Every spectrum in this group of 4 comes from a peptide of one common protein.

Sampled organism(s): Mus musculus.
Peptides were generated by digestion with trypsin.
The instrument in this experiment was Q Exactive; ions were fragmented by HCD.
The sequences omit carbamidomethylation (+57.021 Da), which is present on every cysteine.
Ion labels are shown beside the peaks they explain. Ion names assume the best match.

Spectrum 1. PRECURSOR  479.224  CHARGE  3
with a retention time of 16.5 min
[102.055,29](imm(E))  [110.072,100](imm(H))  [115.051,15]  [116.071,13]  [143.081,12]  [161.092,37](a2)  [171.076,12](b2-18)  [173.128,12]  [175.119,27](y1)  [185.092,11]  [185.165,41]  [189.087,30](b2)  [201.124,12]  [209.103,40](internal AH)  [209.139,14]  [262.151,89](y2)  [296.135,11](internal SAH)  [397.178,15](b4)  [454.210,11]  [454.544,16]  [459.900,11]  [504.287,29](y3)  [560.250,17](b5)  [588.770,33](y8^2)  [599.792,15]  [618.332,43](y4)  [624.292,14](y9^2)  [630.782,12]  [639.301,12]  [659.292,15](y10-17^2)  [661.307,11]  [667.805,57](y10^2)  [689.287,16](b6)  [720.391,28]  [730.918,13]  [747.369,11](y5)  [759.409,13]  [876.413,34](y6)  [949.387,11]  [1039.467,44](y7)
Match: TSAHYEENK[GG]SR
Estimated confidence: 99%
Runners-up: none in contention

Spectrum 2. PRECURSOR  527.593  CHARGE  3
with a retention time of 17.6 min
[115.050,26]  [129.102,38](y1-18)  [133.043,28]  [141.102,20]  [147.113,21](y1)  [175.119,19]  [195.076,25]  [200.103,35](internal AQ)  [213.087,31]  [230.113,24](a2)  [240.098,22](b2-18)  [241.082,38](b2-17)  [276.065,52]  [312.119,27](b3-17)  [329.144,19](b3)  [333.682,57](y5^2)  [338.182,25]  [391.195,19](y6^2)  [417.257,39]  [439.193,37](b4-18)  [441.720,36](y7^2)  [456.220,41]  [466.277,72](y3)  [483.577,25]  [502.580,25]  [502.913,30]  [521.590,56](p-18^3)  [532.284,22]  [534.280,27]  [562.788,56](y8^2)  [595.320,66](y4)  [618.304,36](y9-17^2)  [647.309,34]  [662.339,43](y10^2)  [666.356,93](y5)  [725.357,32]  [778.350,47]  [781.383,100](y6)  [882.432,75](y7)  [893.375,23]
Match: QEAQK[GG]TDAEYRK
Estimated confidence: 99%
Runners-up: none in contention

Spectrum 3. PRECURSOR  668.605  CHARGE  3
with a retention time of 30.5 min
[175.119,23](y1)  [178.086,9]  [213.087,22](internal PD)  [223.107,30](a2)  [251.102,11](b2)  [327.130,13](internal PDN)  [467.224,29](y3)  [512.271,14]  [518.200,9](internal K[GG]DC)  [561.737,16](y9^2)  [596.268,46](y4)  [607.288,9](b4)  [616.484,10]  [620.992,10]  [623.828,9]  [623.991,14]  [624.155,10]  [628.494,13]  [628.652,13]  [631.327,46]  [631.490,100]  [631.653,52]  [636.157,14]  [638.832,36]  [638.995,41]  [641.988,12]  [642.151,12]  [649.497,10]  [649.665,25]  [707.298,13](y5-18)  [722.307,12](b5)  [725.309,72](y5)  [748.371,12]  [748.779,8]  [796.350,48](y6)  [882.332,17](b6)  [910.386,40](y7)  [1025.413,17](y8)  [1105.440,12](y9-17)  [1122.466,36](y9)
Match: YSNK[GG]DCPDNAEEYER
Estimated confidence: 99%
Runners-up: none in contention

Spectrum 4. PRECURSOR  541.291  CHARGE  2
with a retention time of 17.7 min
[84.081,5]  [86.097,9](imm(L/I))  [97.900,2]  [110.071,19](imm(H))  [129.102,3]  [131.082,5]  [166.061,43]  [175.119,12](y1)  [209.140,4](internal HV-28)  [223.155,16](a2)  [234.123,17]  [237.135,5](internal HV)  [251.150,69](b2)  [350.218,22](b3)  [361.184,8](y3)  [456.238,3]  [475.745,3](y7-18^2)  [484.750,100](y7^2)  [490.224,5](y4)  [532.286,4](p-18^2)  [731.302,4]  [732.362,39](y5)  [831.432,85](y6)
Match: IHVK[GG]EGER
Estimated confidence: 99%
Runners-up: none in contention

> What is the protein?
Cytoplasmic FMR1-interacting protein 1 (Cyfip1, Q7TMB8).

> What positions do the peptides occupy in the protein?
TSAHYEENKSR (321-331), QEAQKTDAEYRK (378-389), YSNKDCPDNAEEYER (423-437), IHVKEGER (1035-1042).

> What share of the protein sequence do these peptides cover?
4% of the protein: 46 of 1253 residues.